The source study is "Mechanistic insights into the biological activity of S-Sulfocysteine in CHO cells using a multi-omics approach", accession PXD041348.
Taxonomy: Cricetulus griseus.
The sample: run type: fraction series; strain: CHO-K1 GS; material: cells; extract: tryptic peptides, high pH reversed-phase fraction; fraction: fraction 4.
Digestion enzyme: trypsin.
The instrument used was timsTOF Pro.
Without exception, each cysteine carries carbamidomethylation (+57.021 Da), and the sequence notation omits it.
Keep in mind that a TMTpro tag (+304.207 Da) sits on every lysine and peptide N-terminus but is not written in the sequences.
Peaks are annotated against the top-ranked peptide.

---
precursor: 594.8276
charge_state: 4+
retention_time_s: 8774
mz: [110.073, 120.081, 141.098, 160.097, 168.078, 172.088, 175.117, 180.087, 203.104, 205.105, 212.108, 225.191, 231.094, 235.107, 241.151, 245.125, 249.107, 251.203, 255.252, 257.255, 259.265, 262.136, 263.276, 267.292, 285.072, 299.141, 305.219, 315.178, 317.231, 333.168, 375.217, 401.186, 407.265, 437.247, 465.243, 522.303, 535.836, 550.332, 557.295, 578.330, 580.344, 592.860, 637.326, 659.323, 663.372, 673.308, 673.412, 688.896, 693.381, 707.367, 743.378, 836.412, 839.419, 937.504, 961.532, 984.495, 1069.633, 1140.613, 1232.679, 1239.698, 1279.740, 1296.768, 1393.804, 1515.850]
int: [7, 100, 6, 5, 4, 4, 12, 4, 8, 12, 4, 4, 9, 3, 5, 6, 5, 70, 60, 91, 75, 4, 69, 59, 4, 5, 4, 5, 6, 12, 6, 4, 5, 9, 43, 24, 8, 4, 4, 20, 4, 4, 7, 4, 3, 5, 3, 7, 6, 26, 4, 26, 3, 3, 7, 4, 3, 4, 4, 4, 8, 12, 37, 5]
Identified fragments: y1 +R at 175.117; y4 +FIS at 522.303; y5 +D at 637.326; y6 +K at 1069.633; y8 +NL at 1296.768; y9 +P at 1393.804; b1 +C at 465.243; b2 +L at 578.330; b3 +E at 707.367; b4 +E at 836.412; y2-NH3 at 245.125; y8-NH3 at 1279.740; y9-NH3++ at 688.896; a1 at 437.247; a2 at 550.332; immonium F at 120.081
Best hit: CLEEFPNLKDFISR
Estimated probability: 0.99
Molecular formula: C95[13C]14H172N22[15N]4O30S
Theoretical neutral mass: 2375.2804 Da
Bonds covered: 10 of 13
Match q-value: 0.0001
Measured neutral mass: 2375.281 Da
Stretches of unproven order: N7-L8, F11-S13